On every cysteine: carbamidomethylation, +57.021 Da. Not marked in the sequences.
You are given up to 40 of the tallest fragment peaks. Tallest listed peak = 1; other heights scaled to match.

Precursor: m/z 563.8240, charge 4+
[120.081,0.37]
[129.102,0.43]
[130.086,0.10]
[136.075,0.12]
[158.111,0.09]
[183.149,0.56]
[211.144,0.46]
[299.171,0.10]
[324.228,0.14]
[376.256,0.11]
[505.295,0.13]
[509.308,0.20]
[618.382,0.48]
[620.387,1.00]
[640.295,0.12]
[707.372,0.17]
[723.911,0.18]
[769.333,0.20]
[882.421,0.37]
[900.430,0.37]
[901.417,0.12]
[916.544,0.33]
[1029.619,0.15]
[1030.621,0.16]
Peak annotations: 129.102 y1-H2O+, 130.086 y1-NH3+, 183.149 IP-CO internal, 211.144 IP internal, 299.171 LNA internal, 324.228 LIP internal, 376.256 y3+, 505.295 y4+, 509.308 PLLNA internal, 618.382 y5+, 620.387 y11++, 640.295 b6-H2O+, 769.333 b7-H2O+, 882.421 b8-H2O+, 900.430 b8+, 916.544 y8+, 1029.619 y9+, 1030.621 y9+ M+1
Best hit: EGVEKDELIPLLNAILETKK
P(correct): 0.90
Monoisotopic mass: 2251.2675 Da
Precursor mass error: -0.3 ppm
Share of listed intensity explained: 84%
Bonds covered: 7 of 19

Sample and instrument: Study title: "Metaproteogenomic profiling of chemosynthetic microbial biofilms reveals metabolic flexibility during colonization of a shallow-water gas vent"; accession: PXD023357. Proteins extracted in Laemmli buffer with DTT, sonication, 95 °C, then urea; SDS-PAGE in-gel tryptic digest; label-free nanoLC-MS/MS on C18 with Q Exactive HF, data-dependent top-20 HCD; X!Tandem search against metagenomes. Sample details: organism: microbial mat metagenome (Epsilon- and Gammaproteobacteria); material: filamentous microbial biofilm; setting: shallow-water marine gas vent, about 3 m depth; extract: total protein, Laemmli buffer and urea, in-gel trypsin digest; method: label-free nanoLC-MS/MS, C18, Q Exactive HF, data-dependent acquisition. For digestion, trypsin was used.